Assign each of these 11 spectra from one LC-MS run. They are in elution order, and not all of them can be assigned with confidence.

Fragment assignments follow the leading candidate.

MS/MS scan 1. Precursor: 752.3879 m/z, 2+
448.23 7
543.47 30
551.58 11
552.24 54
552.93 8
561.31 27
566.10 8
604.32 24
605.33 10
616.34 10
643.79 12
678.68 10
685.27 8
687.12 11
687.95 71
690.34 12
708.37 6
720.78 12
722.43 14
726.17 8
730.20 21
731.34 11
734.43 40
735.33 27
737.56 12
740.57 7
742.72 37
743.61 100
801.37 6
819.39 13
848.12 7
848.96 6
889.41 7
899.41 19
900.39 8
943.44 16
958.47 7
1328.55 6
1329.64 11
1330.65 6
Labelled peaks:
448.23  y4
561.31  y5 +L
690.34  y6 +E
819.39  y7 +Q[+0.9840]
552.24  y9^2+ +QR
685.27  b6
943.44  b8 +Q[+0.9840]E
1329.64  b12
801.37  y7-18
958.47  y8-17
743.61  precursor-18^2+
1330.65  b12 isotope
Best candidate: LSAEQRQ[+0.9840]ELMAAR
Confidence: high
Protein: Uncharacterized protein (BAE27_11745, A0A1E7YKJ9); Order not shown by the fragments: L1-E4, Q5-R6, M10-A12

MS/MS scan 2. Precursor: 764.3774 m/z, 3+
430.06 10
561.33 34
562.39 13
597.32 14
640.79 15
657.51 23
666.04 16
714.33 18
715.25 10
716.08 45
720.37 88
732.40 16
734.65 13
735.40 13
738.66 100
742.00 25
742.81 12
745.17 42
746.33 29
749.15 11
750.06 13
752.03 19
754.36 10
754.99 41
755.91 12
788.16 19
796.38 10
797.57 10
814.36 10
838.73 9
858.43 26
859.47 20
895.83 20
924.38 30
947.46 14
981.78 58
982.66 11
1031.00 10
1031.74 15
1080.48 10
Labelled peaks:
597.32  y5
947.46  y9
640.79  y13^2+
738.66  y15^2+ +PV
788.16  y16^2+ +V
838.73  y17^2+ +T
895.83  y19^2+ +GG
981.78  y21^2+ +DG
1031.00  y22^2+ +V
814.36  b9
797.57  b18^2+
796.38  b9-18
Best candidate: MPVDGGGTVPVGGFAGGHVTAYSR picked at isotope +2
Confidence: fairly high
Order not shown by the fragments: M1-P2, D4-G5, P10-V11, G12-A15, G16-H18, T20-R24

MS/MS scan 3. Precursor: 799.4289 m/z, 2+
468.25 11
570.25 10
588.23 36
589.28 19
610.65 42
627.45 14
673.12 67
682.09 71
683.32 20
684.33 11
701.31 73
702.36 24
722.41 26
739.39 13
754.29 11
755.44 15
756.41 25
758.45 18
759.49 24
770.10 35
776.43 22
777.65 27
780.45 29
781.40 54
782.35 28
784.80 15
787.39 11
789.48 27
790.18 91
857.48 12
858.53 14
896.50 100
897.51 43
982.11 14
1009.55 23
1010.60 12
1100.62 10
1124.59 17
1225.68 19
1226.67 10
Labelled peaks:
589.28  y5
702.36  y6 +I
896.50  y8 +PP
1009.55  y9 +L
1124.59  y10 +D
1225.68  y11 +T
682.09  y12^2+ +H
588.23  b5
701.31  b6 +L
570.25  b5-18
790.18  precursor-18^2+
897.51  y8 isotope
1010.60  y9 isotope
1226.67  y11 isotope
Best candidate: YAHTDLPPITLAER picked at isotope +1
Confidence: high
Protein: VWA domain-containing protein (BAE27_02970, A0A1E7YPX2); Order not shown by the fragments: Y1-A2, T10-R14

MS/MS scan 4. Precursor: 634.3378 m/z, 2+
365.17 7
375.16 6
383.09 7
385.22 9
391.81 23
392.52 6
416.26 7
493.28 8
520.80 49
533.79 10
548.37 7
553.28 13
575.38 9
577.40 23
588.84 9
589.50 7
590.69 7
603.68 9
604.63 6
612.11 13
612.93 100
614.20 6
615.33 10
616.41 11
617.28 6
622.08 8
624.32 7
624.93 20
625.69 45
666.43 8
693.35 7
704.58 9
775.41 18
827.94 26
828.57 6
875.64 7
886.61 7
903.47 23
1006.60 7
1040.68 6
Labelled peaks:
375.16  y3 +IDK
575.38  y5 +SI
704.58  y6 +E
775.41  y7 +A
903.47  y8 +Q
1040.68  y9 +H
520.80  y9^2+
577.40  y10^2+ +L
365.17  b3 +[+43.0058]-ALH
493.28  b4 +Q
693.35  b6 +AE
1006.60  b9 +SII
886.61  y8-17
625.69  precursor-18^2+
Best candidate: [+43.0058]-ALHQAESIIDK
Confidence: fairly high
Protein: Small ribosomal subunit protein bS20 (rpsT, A0A1E7Z068); Order not shown by the fragments: S7-I8, D10-K11

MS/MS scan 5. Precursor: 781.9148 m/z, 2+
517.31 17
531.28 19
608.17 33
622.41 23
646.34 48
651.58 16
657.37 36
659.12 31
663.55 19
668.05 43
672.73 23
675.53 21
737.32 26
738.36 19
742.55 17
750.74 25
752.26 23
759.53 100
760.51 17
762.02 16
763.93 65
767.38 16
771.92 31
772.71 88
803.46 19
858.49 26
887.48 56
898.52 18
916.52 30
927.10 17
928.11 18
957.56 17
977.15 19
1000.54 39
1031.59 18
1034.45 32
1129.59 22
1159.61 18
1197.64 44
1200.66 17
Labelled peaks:
531.28  y5
646.34  y6 +D
759.53  y7 +L
887.48  y8 +Q
1000.54  y9 +L
1129.59  y10 +E
1200.66  y11 +A
675.53  b6
803.46  b7 +Q
916.52  b8 +L
1031.59  b9 +D
1159.61  b10 +Q
898.52  b8-18
657.37  b6-18 or y12^2+
772.71  precursor-18^2+
760.51  y7 isotope
Best candidate: FTLAELQLDQGQAK picked at isotope +1
Confidence: fairly high
Protein: Ancillary SecYEG translocon subunit (BAE27_10200, A0A1E7YLM1); Order not shown by the fragments: F1-L3, G11-K14

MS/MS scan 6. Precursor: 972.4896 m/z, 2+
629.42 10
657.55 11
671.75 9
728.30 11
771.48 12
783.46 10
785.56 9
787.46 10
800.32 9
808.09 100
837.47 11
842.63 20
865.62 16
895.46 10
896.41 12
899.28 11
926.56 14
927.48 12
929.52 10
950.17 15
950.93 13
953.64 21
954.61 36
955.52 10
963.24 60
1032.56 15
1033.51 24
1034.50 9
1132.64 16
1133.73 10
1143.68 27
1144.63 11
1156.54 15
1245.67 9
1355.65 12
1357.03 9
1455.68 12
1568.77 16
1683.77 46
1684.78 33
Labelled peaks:
787.46  y6
1143.68  y9 +ARE
808.09  y14^2+
865.62  y15^2+ +D
800.32  b9
1156.54  b12 +ARE
1455.68  b14 +WL
1568.77  b15 +L
1683.77  b16 +D
842.63  b16^2+
963.24  precursor-18^2+
1144.63  y9 isotope
1684.78  b16 isotope
Best candidate: AAADGGNQDAREWLLDLK picked at isotope +1
Confidence: high
Protein: Uncharacterized protein (BAE27_11000, A0A1E7YLG2); Order not shown by the fragments: G5-D9, A10-E12, W13-L14, L17-K18

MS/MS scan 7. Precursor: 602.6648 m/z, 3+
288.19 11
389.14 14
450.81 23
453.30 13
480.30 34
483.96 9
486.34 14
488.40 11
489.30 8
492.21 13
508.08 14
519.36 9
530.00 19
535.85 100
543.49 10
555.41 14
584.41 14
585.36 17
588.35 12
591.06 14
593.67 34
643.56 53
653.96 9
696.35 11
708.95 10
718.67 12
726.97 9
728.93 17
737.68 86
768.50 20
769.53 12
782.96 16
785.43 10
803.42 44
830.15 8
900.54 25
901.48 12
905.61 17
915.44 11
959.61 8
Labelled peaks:
389.14  y3 +LTR
486.34  y4 +P
803.42  y7 +GEM
900.54  y8 +P
450.81  y8^2+
519.36  y9^2+ +H
768.50  b6
905.61  b7 +H
453.30  b7^2+
708.95  b12^2+
785.43  y7-18
769.53  b6 isotope
901.48  y8 isotope
Best candidate: RNWIVVHPGEMPLTR picked at isotope +1
Confidence: fairly high
Protein: Acriflavin resistance protein (BAE27_11760, A0A1E7YKP8); Order not shown by the fragments: R1-V6, G9-M11, L13-R15

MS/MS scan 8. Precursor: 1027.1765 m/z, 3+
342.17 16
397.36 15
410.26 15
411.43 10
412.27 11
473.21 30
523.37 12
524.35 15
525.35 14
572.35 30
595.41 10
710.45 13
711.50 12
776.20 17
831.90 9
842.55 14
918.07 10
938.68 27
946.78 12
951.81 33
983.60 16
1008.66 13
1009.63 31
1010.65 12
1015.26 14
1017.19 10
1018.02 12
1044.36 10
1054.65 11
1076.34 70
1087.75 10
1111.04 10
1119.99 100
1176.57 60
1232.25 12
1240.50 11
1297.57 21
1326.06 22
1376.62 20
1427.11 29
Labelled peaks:
842.55  y7
1054.65  y9 +PD
776.20  y13^2+
1076.34  y18^2+
1176.57  y20^2+ +LS
1240.50  y21^2+ +Q
1297.57  y22^2+ +N
1326.06  y23^2+ +G
1376.62  y24^2+ +T
1427.11  y25^2+ +T
951.81  y25^3+
710.45  b7-18
1008.66  b10-17
572.35  a6
1119.99  y19^2+ or b20^2+
Best candidate: LITTGNQLSPDM[+15.9949]IQ[+0.9840]PDHFPDWGPNIQK
Confidence: medium
Also possible: LITTGNQLSPDM[+15.9949]IQPDHFPDWGPN[+0.9840]IQK, very low
Protein: Heterodisulfide reductase subunit C (BAE27_00990, A0A1E7YQU1)

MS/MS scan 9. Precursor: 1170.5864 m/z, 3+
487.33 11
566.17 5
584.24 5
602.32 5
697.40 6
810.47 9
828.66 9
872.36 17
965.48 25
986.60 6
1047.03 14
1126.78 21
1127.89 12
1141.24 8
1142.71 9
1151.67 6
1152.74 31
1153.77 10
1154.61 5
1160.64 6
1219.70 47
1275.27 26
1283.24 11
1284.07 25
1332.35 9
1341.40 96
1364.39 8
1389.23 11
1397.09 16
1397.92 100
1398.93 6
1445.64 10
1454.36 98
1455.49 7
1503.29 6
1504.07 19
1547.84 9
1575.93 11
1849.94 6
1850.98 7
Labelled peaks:
487.33  y5
986.60  y10
1142.71  y11 +R
872.36  y18^2+
965.48  y20^2+ +GE
1047.03  y21^2+ +Y
1219.70  y24^2+ +TPF
1284.07  y25^2+ +Q
1341.40  y26^2+ +D
1397.92  y27^2+ +L
1504.07  y29^2+ +VI
1575.93  y31^2+ +GS
828.66  b9
1126.78  b23^2+
1332.35  y26-18^2+
697.40  b8-18
810.47  b9-18
1454.36  y28^2+ or b29^2+
Best candidate: AGETGSVILDQTPFYGESGGQ[+0.9840]VGDRGLLTDAAGLR picked at isotope +1
Confidence: fairly high
Order not shown by the fragments: A1-T4, G5-S6, V7-I8, T12-F14, G16-E17, S18-G23, G26-D30, A31-R35

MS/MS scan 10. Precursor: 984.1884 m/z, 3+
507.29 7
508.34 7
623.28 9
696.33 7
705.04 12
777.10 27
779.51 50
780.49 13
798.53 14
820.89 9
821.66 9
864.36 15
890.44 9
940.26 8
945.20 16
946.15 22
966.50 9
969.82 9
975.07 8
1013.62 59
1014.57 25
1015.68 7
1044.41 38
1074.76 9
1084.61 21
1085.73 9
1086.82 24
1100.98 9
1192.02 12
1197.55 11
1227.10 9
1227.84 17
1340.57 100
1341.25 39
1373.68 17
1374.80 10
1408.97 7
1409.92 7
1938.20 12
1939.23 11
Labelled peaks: no ion series assigned
Best candidate: no reliable match

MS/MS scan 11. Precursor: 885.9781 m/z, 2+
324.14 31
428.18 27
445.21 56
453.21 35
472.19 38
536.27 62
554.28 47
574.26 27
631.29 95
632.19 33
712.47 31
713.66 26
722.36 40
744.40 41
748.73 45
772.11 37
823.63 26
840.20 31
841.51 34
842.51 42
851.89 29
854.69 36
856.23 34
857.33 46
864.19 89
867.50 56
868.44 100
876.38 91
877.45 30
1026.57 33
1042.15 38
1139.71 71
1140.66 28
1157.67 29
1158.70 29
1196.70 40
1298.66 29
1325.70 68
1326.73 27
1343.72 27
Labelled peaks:
445.21  y5
574.26  y6 +E
631.29  y7 +G
744.40  y8 +L
857.33  y9 +L
1026.57  b10
1139.71  b11 +L
1196.70  b12 +G
1325.70  b13 +E
428.18  y5-17 or a5
876.38  precursor-18^2+
632.19  y7 isotope
1140.66  b11 isotope
1326.73  b13 isotope
Best candidate: VAAVDSWALLLGEPGSGK picked at isotope +1
Confidence: fairly high
Protein: Transcriptional regulator (BAE27_15010, A0A1E7YIX6); Order not shown by the fragments: V1-L9, P14-K18

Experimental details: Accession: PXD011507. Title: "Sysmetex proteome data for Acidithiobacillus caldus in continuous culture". This sample is of Acidithiobacillus caldus origin. Experimental condition: strain: DSM 8584; genome: GCF_000175575.2; setting: axenic continuous culture, 38 °C; medium: Mackintosh basal salt medium with 5 mM potassium tetrathionate, pH 2.0. Cleavage enzyme: trypsin. Spectra were recorded on LTQ Orbitrap Elite using CID fragmentation. Fragment tolerance: 0.5 m/z.